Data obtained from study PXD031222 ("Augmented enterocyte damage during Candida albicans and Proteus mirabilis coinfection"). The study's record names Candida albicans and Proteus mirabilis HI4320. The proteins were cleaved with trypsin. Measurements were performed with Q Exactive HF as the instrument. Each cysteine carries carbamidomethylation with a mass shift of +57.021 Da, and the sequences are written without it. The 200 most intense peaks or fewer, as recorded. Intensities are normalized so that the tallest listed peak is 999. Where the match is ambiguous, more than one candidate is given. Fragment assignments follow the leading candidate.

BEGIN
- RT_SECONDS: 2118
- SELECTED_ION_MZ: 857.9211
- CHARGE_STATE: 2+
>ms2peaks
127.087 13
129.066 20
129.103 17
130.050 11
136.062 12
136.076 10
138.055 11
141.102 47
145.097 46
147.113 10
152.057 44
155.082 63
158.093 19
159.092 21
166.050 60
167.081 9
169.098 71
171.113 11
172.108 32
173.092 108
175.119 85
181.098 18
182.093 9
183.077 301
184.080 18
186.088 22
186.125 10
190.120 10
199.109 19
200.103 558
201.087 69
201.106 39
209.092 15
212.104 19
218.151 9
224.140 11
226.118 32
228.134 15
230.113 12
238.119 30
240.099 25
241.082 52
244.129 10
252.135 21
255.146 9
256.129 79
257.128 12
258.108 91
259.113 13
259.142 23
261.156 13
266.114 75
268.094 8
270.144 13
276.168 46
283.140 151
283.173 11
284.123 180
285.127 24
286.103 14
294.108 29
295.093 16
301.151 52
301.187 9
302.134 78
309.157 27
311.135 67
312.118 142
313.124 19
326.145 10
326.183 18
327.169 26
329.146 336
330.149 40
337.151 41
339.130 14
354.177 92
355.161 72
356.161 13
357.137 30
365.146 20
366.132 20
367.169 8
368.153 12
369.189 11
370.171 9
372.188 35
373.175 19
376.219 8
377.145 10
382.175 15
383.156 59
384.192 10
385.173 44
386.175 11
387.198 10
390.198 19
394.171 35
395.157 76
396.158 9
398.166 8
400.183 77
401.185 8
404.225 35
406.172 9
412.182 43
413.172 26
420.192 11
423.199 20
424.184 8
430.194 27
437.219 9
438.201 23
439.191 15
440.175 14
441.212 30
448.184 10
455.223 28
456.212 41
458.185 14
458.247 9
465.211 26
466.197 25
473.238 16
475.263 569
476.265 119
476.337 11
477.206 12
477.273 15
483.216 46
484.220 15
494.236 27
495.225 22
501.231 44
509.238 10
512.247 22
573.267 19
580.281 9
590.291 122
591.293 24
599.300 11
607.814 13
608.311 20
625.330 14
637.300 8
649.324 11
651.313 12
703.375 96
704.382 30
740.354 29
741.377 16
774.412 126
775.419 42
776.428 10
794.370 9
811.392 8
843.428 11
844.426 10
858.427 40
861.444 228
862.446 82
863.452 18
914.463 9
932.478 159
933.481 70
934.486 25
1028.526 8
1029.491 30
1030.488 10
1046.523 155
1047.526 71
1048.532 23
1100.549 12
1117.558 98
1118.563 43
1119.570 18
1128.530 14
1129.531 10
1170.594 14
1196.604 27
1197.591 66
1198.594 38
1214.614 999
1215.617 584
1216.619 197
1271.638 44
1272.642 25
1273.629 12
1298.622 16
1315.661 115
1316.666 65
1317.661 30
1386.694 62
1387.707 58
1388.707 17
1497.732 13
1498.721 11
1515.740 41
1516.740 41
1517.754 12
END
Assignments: int PA-CO (141.102), int AT-CO (145.097), int AT-H2O (155.082), y1-NH3 (158.093), int PA (169.098), int TP-CO (171.113), a2 (172.108), int AT (173.092), y1 (175.119), int TP-H2O (181.098), b2-H2O (182.093), b2-NH3 (183.077), b2-NH3 isotope (184.080), int AN (186.088), int TP (199.109), b2 (200.103), int EA (201.087), b2 isotope (201.106), int QT-H2O (212.104), int QT (230.113), int QE-H2O (240.099), int ATP-H2O (252.135), int QE (258.108), int QE isotope (259.113), y2-NH3 (259.142), int ATP (270.144), y2 (276.168), int PAN (283.140), int EAT-H2O (284.123), int EAT-H2O isotope (285.127), a3 (301.151), int EAT (302.134), b3-H2O (311.135), b3-NH3 (312.118), b3-NH3 isotope (313.124), b3 (329.146), b3 isotope (330.149), int PANA (354.177), a4 (372.188), b4-H2O (382.175), b4-NH3 (383.156), y3-NH3 (387.198), b4 (400.183), b4 isotope (401.185), y3 (404.225), int QEAT (430.194), int PANAS (441.212), a5 (473.238), y4 (475.263), y4 isotope (476.265), y4 2nd isotope (477.273), b5-H2O (483.216), b5-H2O isotope (484.220), b5 (501.231), int PANASA (512.247), y5-NH3 (573.267), y5 (590.291), y5 isotope (591.293), y12-NH3^2+ (599.300), y12^2+ (607.814), y13-H2O^2+ (649.324), b7-H2O (651.313), y6 (703.375), y6 isotope (704.382), y7 (774.412), y7 isotope (775.419), y7 2nd isotope (776.428), y8-H2O (843.428), y8-H2O isotope (844.426), y8 (861.444), y8 isotope (862.446), y8 2nd isotope (863.452), y9-H2O (914.463), y9 (932.478), y9 isotope (933.481), y9 2nd isotope (934.486), y10-NH3 (1029.491), y10-NH3 isotope (1030.488), y10 (1046.523), y10 isotope (1047.526), y10 2nd isotope (1048.532), y11 (1117.558), y11 isotope (1118.563), y11 2nd isotope (1119.570), y12-H2O (1196.604), y12-NH3 (1197.591), y12-NH3 isotope (1198.594), y12 (1214.614), y12 isotope (1215.617), y12 2nd isotope (1216.619), y13 (1315.661), y13 isotope (1316.666), y13 2nd isotope (1317.661), y14 (1386.694), y14 isotope (1387.707), y14 2nd isotope (1388.707), y15-H2O (1497.732), y15 (1515.740), y15 isotope (1516.740), y15 2nd isotope (1517.754)
Candidates, best first:
  AQEATPANASALDAQTR (0.99)
Modifications: none
Chemical formula: C69H115N23O28
Calculated mass: 1713.8282 Da
Intensity explained: 80%
Protein match: Fumarate reductase flavoprotein subunit (frdA, B4EWY7)
Neutral mass: 1713.828 Da
Order not shown by the fragments: A1-Q2